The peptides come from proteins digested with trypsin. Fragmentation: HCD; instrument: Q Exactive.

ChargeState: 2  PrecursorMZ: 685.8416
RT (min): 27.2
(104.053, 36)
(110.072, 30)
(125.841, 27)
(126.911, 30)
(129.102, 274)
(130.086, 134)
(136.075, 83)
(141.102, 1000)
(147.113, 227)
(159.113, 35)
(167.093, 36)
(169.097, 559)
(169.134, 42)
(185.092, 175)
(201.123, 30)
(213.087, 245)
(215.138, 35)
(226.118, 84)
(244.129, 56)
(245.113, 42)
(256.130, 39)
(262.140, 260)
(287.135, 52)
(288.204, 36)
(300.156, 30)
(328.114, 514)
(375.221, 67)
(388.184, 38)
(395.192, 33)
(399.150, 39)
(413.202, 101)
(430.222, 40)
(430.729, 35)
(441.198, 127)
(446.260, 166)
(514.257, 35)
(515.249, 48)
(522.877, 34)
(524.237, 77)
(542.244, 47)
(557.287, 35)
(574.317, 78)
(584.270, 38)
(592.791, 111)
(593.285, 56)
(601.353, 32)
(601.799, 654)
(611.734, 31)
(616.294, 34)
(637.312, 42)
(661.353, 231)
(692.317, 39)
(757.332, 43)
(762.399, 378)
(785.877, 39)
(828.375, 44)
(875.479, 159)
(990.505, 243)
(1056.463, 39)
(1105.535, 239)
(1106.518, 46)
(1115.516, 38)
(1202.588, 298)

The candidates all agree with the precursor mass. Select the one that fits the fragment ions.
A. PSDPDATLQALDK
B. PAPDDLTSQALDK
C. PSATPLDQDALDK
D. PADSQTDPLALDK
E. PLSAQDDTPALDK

Final answer: B, PAPDDLTSQALDK. Matched fragment ions of the b and y series: 7 for A, 14 for B, 7 for C, 8 for D and 6 for E.

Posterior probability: 99%
What each peak is: 147.11: y1, 262.14: y2, 375.22: y3, 446.26: y4, 574.32: y5, 661.35: y6, 762.40: y7, 875.48: y8, 990.51: y9, 1105.54: y10, 1202.59: y11, 601.80: y11 2+, 637.31: y12 2+, 169.10: b2, 129.10: y1-H2O, 130.09: y1-NH3, 244.13: y2-H2O, 245.11: y2-NH3, 557.29: y5-NH3, 592.79: y11-H2O 2+, 593.29: y11-NH3 2+, 692.32: b7-H2O, 141.10: a2, 185.09: internal PD-CO, 213.09: internal PD, 215.14: internal LT, 287.14: internal SQA, 300.16: internal ALD, 328.11: internal PDD, 388.18: internal TSQA, 399.15: internal APDD, 441.20: internal PDDL, 542.24: internal PDDLT